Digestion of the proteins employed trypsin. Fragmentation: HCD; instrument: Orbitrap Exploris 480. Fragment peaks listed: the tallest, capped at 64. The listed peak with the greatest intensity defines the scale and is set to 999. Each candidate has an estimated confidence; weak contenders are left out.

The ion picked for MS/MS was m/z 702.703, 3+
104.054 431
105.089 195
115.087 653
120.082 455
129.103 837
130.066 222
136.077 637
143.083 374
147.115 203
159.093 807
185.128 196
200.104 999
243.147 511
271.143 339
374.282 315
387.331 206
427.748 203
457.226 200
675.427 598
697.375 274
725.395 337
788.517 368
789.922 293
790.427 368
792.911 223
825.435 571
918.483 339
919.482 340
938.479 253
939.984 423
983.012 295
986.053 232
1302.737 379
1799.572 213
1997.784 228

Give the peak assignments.
104.054 (imm M); 115.087 (a2); 120.082 (imm F); 129.103 (y1-H2O); 143.083 (b2); 147.115 (y1); 159.093 (imm W); 200.104 (b3); 243.147 (a4); 271.143 (b4); 374.282 (y3); 457.226 (b5); 675.427 (y6); 725.395 (y13 2+); 788.517 (y7); 789.922 (y14 2+); 790.427 (y14 2+ 13C); 825.435 (y15 2+); 918.483 (y16 2+); 1302.737 (y12)

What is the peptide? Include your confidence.
- AAGAWAEFDGQDVLMAVKVK 99%

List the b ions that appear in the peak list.
b2, b3, b4 and b5.